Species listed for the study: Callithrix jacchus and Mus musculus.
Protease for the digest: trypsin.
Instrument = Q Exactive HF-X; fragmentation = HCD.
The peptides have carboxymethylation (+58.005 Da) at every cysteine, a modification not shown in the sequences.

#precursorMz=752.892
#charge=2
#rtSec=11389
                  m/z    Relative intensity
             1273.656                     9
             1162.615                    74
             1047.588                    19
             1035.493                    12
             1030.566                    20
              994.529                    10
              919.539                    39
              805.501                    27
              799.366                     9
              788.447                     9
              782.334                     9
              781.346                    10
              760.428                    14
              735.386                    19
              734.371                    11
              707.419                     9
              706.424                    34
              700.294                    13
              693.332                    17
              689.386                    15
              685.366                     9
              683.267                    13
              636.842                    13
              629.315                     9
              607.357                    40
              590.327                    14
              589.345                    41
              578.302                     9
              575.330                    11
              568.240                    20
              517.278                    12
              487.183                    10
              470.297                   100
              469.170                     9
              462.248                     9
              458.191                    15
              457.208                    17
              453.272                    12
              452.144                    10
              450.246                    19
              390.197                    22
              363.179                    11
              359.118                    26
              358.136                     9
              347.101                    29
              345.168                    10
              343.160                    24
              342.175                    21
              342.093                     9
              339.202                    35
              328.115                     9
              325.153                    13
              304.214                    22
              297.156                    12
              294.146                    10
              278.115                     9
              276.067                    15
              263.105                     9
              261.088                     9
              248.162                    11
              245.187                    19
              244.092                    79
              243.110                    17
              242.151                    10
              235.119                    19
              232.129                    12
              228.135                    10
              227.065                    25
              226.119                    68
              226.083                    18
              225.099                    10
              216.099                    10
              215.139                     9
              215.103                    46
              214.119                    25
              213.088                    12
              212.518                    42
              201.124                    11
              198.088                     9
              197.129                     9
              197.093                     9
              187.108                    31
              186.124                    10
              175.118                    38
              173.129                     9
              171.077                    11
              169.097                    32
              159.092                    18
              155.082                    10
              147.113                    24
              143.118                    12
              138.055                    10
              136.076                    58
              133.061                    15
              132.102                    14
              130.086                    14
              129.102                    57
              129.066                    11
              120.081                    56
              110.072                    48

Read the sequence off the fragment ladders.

From precursor m/z 752.892 and charge 2+, the neutral mass comes to 1503.769 Da.

Beginning at water plus a proton (19.018), read the y ions from the C-terminus:
y1 132.102: +113.084 = L/I
y2 245.187: +113.085 = L/I
y4 470.297: +225.110 = possibly P + Q
y5 607.357: +137.060 = H
y6 706.424: +99.067 = V
y7 805.501: +99.077 = V
y8 919.539: +114.038 = N
y9 1047.588: +128.049 = Q
y10 1162.615: +115.027 = D
How far from the last y ion to MH+? 342.16 = possibly R + W

b ions in order from the N-terminus, measured from a proton (1.007):
b2 215.103: +214.096 = possibly D + V
b3 343.160: +128.057 = Q
b4 458.191: +115.031 = D
b6 700.294: +242.103 = possibly N + Q
b7 799.366: +99.072 = V
b9 1035.493: +236.127 = possibly H + V

These singly charged ions give only part of the sequence: [214.096 Da]QDQNVVH[225.110 Da]LL. L = Leu or Ile.

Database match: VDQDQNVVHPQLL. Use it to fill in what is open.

- VD: calculated 214.095, observed 214.096
- PQ: calculated 225.111, observed 225.110
Total: 1503.768 Da calculated, 1503.769 Da from the precursor.

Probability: 0.99
Peak annotations:
m/z 470.297: y4
m/z 1162.615: y10
m/z 110.072: immonium H
m/z 215.103: b2
m/z 607.357: y5
m/z 919.539: y8
m/z 339.202: int(PQL)
m/z 706.424: y6
m/z 187.108: a2
m/z 805.501: y7
m/z 343.160: b3
m/z 568.240: b5-H2O
m/z 1030.566: y9-NH3
m/z 1047.588: y9
m/z 450.246: int(NVVH)
m/z 245.187: y2
m/z 457.208: int(DQNV)
m/z 458.191: b4
m/z 689.386: y6-NH3
m/z 132.102: y1
m/z 590.327: y5-NH3
m/z 636.842: y11-H2O^2+
m/z 325.153: b3-H2O
m/z 683.267: b6-NH3
m/z 700.294: b6
m/z 1035.493: b9
m/z 453.272: y4-NH3
m/z 363.179: int(HPQ)
m/z 487.183: int(DQDQ)
m/z 781.346: b7-H2O
m/z 799.366: b7
m/z 197.093: b2-H2O
m/z 1273.656: y11-NH3
m/z 782.334: b7-NH3
m/z 358.136: int(DQN)
m/z 462.248: int(VHPQ)